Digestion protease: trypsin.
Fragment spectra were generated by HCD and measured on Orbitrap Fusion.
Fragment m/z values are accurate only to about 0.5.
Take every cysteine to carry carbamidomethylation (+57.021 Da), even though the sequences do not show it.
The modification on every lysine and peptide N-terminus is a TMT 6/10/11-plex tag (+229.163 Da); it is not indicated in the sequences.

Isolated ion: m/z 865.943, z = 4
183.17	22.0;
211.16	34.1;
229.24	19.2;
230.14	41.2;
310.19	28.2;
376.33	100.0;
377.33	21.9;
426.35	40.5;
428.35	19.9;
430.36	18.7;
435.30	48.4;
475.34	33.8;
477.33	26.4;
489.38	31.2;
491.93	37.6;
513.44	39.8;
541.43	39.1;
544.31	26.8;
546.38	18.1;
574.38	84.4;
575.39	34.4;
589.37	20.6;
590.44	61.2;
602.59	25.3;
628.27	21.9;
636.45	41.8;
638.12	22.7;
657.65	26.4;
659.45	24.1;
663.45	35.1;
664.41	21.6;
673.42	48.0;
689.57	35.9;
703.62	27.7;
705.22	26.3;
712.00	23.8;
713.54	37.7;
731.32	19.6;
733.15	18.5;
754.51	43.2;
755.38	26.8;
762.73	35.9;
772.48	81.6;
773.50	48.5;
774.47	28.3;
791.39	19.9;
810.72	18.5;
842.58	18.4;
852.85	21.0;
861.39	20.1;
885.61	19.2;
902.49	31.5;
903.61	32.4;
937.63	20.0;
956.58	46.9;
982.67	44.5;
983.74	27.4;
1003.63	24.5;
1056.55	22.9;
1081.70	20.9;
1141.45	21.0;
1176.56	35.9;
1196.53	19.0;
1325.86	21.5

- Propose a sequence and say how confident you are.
  SGTVPTPLVVGLGAACEVAQQEM(ox)EYDHK
Reliability: 99%

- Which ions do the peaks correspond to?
  376.33 (y1+), 377.33 (y1+ M+1), 475.34 (b3+), 513.44 (y2+), 546.38 (a4+), 574.38 (b4+), 575.39 (b4+ M+1), 628.27 (y3+), 754.51 (b6-H2O+), 755.38 (b6-H2O+ M+1), 772.48 (b6+), 773.50 (b6+ M+1), 791.39 (y4+), 956.58 (y13++), 982.67 (b8+), 983.74 (b8+ M+1), 1081.70 (b9+), 1141.45 (y18++), 1196.53 (y7+)

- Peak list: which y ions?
  y1, y2, y3, y4, y7, y13 and y18.

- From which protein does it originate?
  Cysteine desulfurase (NFS1, Q9Y697), residues 293 to 320.